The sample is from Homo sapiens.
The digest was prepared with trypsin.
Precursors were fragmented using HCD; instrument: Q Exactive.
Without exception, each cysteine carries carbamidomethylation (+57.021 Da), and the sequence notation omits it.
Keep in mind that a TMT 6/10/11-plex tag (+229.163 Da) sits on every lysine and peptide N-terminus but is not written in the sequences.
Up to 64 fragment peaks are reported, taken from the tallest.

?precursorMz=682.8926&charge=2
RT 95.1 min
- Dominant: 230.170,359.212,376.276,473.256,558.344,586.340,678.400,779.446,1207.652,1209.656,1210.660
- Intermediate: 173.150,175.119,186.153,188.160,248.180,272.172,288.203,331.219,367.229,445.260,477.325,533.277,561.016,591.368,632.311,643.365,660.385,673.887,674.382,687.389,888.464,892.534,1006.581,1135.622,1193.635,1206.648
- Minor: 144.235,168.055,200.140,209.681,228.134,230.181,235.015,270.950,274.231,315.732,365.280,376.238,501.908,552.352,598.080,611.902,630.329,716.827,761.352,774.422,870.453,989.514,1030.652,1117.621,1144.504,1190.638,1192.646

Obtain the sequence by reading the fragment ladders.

Precursor m/z 682.8926, charge 2+, neutral mass 1363.771 Da.

y ions, from the C-terminus, starting at water plus a proton (19.018):
y1 376.276: +357.258 = K(+229.16)
y2 477.325: +101.049 = T
y3 591.368: +114.043 = N
y4 678.400: +87.032 = S
y5 779.446: +101.046 = T
y6 892.534: +113.088 = L/I
y7 1006.581: +114.047 = N
From the final y ion to the whole peptide (MH+): 358.20 = E with the terminal +229.16

b series from the N-terminal end, starting value H+ (1.007):
b1 359.212: +358.205 = E with the terminal +229.16
b2 473.256: +114.044 = N
b3 586.340: +113.084 = L/I
b4 687.389: +101.049 = T
b5 774.422: +87.033 = S
b6 888.464: +114.042 = N
b7 989.514: +101.050 = T
MH+ minus water minus the last b ion: 357.25 = K(+229.16)

Peptide: ENITSNTK | calculated mass: 1363.771 Da. The masses do not tell L from I, so that choice is not read from the ladders.

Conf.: 0.99
Assigned peaks:
ion	m/z
internal NI-28	200.140
internal NI	228.134
tag ion	230.170
a1	331.219
b1	359.212
y1	376.276
a2	445.260
b2	473.256
y2	477.325
a3	558.344
b3	586.340
y3	591.368
y4-18	660.385
p-18^2	673.887
p-17^2	674.382
y4	678.400
b4	687.389
b5	774.422
y5	779.446
b6-18	870.453
b6	888.464
y6	892.534
b7	989.514
y7	1006.581